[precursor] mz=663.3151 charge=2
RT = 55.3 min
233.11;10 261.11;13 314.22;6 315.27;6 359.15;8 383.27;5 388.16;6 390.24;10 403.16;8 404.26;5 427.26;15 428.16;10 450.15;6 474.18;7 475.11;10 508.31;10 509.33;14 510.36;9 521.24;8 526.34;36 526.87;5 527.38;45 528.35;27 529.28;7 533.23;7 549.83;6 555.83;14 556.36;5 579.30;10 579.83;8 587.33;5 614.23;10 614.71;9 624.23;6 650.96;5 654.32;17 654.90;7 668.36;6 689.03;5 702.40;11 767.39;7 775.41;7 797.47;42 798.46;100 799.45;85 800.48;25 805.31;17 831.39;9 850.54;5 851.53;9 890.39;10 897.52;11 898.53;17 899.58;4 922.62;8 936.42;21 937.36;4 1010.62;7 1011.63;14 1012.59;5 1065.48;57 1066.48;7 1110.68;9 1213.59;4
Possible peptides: {"FLEMCDDLLAR": 0.99}
Mods: none; Molecular formula: C57H92N14O18S2; Precursor mass error: +0.1 ppm; Matched intensity: 23%; Bond coverage: 6 of 10; Protein match: Heat shock 70 kDa protein 4 (Hspa4, Q61316); Protein positions: 306-316; Protein's organism: Mus musculus; Measured neutral mass: 1324.616 Da
Fragment ions: 233.11 = a2 | 261.11 = b2 | 359.15 = y3 | 390.24 = b3 | 403.16 = y7++ | 521.24 = b4 | 533.23 = y9++ | 587.33 = y5 | 624.23 = b5 | 654.32 = prec-H2O++ | 702.40 = y6 | 805.31 = y7 | 936.42 = y8 | 937.36 = y8 M+1 | 1065.48 = y9 | 1066.48 = y9 M+1

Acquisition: Species: Mus musculus. Conditions of this sample: material: retina. Peptides were generated by digestion with trypsin. Which instrument and fragmentation? Orbitrap Eclipse and CID. MS2 resolution: low (0.5 m/z tolerance).